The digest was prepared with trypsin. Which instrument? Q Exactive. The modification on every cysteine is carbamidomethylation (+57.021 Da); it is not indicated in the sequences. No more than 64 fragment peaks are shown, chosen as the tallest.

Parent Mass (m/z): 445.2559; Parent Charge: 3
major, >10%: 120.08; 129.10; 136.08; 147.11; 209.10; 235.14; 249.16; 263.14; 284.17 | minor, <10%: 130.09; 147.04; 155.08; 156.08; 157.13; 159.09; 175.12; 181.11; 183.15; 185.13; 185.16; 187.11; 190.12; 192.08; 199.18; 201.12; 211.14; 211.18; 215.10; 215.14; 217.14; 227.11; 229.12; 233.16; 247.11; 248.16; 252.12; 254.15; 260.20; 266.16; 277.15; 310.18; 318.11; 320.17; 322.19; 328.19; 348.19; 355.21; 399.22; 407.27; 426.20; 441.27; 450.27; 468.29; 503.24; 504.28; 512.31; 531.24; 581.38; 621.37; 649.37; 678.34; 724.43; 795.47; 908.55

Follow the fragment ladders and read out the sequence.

The precursor at m/z 445.2559, charge 3+, has a neutral mass of 1332.746 Da.

From a start of water plus a proton (19.018), the y ions read from the C-terminal end:
y1 147.11: +128.09 = K
y2 284.17: +137.06 = H
y3 355.21: +71.04 = A
y4 468.29: +113.08 = L/I
y5 581.38: +113.09 = L/I
y6 724.43: +143.05 = E(+14.02)
y7 795.47: +71.04 = A
y8 908.55: +113.08 = L/I
What remains between the final y ion and the whole peptide (MH+)? 425.20 = unidentified residues

Take a proton (1.007) as the start and read the b series from the N-terminus:
b2 263.14: +262.13 = tentatively V + Y, order unknown
b3 426.20: +163.06 = Y

Combined: <gap 262.13>YLAE(me)LLAHK. These steps give only the mass of each gap. Leu and Ile weigh the same, so both are written L.

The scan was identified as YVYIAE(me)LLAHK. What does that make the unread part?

YV accounts for the 262.13 gap (calc. 262.132).
The peptide's calculated mass is 1332.744 Da.

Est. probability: 0.90
Marked peaks: 136.08 (imm(Y)), 235.14 (a2), 249.16 (int. YI-CO), 129.10 (y1-H2O), 284.17 (y2), 147.11 (y1), 263.14 (b2), 209.10 (int. AH), 266.16 (y2-H2O), 795.47 (y7), 355.21 (y3), 130.09 (y1-NH3), 215.10 (int. AE(me)), 277.15 (int. YI), 468.29 (y4), 328.19 (int. IAE(me)), 581.38 (y5), 426.20 (b3), 348.19 (int. YIA), 322.19 (int. LAH), 185.13 (int. IA), 181.11 (int. AH-CO), 157.13 (int. IA-CO), 724.43 (y6), 187.11 (int. AE(me)-CO), 441.27 (int. IAE(me)L), 908.55 (y8), 310.18 (int. IAE(me)-H2O)